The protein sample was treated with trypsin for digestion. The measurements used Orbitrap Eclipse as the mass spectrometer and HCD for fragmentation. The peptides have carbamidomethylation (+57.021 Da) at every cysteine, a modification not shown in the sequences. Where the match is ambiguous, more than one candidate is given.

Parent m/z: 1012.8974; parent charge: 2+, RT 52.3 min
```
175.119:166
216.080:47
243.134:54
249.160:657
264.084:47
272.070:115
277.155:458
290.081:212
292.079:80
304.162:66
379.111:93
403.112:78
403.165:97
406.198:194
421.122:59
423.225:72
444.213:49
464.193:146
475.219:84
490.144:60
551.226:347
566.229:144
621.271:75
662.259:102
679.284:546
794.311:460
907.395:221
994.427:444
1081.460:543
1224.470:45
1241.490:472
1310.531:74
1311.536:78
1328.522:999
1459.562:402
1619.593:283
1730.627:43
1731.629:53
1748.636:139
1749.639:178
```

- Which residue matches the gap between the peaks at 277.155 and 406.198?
  A gap of 129.043 fits glutamate (E), residue mass 129.043.

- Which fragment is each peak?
  y1 (175.119), y2 (304.162), y3 (464.193), y4 (551.226), y5 (679.284), y6 (794.311), y7 (907.395), y8 (994.427), y9 (1081.460), y10 (1241.490), y11 (1328.522), y12 (1459.562), y13 (1619.593), y14 (1748.636), b2 (277.155), b3 (406.198), b4 (566.229), y5-NH3 (662.259), y10-NH3 (1224.470), y14-H2O (1730.627), a2 (249.160), int. LE (243.134), int. CM-CO (264.084), int. EC-H2O (272.070), int. EC (290.081), int. CM (292.079), int. CMS (379.111), int. ECM-H2O (403.112), int. LEC (403.165), int. ECM (421.122), int. SLDQ (444.213), y14-H2O isotope (1731.629), y14 isotope (1749.639)

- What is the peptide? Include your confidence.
  YLECMSCSSLDQSCER
Reliability: 0.99
Alternative assignments: nothing close